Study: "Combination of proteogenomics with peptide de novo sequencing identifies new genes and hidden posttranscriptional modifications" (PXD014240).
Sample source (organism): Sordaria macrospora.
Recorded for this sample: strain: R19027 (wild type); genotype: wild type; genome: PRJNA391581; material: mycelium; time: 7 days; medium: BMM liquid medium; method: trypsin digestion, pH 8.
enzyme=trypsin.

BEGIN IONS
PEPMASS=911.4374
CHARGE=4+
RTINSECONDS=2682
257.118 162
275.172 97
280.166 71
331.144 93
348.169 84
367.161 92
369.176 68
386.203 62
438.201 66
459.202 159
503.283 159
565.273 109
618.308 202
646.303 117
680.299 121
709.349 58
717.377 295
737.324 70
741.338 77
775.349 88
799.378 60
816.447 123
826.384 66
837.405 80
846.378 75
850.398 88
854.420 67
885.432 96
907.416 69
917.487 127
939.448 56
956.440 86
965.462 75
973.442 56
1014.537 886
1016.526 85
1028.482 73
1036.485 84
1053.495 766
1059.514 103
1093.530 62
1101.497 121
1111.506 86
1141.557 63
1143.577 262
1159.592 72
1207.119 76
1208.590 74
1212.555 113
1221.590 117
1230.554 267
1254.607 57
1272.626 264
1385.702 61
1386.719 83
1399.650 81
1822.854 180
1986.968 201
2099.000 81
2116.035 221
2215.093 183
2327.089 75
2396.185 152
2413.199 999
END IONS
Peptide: ESPAAEKETSAEPTVENEETKIEEPTVVDVEQK
Confidence in the match: fairly confident, 90%
Alternatives: none
Mods: none; Calculated mass: 3641.7320 Da; Precursor mass error: -3.1 ppm; Share of listed intensity explained: 57%; Backbone bonds with an ion: 15 of 32; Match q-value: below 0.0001; Observed mass: 3641.720 Da; Residues the ladder does not order: E1-A11, P13-T14, N17-K21, V30-E31, Q32-K33
Assignments: 275.172 [y2], 348.169 [b7-18^2], 367.161 [b4-18], 369.176 [internal-PAAE], 386.203 [y3-18], 438.201 [b5-18], 503.283 [y4], 618.308 [y5], 717.377 [y6], 816.447 [y7], 917.487 [y8], 1014.537 [y9], 1101.497 [b11], 1143.577 [y10], 1207.119 [y21^2], 1212.555 [b12-18], 1230.554 [b12], 1254.607 [y11-18], 1272.626 [y11], 1385.702 [y12], 1986.968 [y17], 2099.000 [y18-17], 2116.035 [y18], 2215.093 [y19], 2396.185 [y21-17], 2413.199 [y21]